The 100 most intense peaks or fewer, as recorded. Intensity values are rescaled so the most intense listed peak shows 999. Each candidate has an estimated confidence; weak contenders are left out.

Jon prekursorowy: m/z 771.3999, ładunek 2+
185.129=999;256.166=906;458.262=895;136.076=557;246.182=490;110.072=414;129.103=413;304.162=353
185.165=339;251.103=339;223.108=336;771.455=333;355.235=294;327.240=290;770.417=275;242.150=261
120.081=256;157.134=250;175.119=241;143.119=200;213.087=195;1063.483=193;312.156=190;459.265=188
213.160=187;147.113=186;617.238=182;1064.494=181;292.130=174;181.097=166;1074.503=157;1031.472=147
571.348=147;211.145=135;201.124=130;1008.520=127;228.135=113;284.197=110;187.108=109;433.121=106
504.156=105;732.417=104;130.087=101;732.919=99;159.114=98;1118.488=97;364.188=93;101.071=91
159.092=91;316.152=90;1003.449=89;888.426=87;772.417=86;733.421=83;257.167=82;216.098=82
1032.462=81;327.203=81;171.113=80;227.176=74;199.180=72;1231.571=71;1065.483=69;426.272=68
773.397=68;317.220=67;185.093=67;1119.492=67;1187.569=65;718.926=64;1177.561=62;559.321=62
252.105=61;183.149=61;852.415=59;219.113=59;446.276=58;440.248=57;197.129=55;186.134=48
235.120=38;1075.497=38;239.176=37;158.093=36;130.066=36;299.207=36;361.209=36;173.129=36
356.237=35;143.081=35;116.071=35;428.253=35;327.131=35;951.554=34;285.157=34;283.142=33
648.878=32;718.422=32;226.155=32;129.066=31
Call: IAAVIADDSDIPDVK, 90%
Modified residues: none | Molecular formula: C67H112N16O25 | Calculated monoisotopic mass: 1540.7985 Da | Precursor error: -8.6 ppm | Intensity explained: 42%
Annotation: 129.103 is y1-H2O, 130.087 is y1-NH3, 147.113 is y1, 157.134 is a2, 185.129 is b2, 186.134 is b2 M+1, 242.150 is internal AAV, 246.182 is y2, 256.166 is b3, 257.167 is b3 M+1, 284.197 is internal AVI, 312.156 is internal PDV, 316.152 is internal SDI, 327.240 is a4, 355.235 is b4, 356.237 is b4 M+1, 361.209 is y3, 433.121 is internal DDSD, 440.248 is y4-H2O, 458.262 is y4, 459.265 is y4 M+1, 571.348 is y5, 888.426 is y8, 1074.503 is y10, 1075.497 is y10 M+1

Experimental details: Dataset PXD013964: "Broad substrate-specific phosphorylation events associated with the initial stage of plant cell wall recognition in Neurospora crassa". Source species: Neurospora crassa. Conditions of this sample: strain: FGSC 2489; genotype: wild type; medium: Vogel's salts, pre-grown on 2% sucrose; treatment: cellobiose; dose: 0.5%; time: 2 minute. The peptides come from proteins digested with trypsin. The measurements were made on Q Exactive.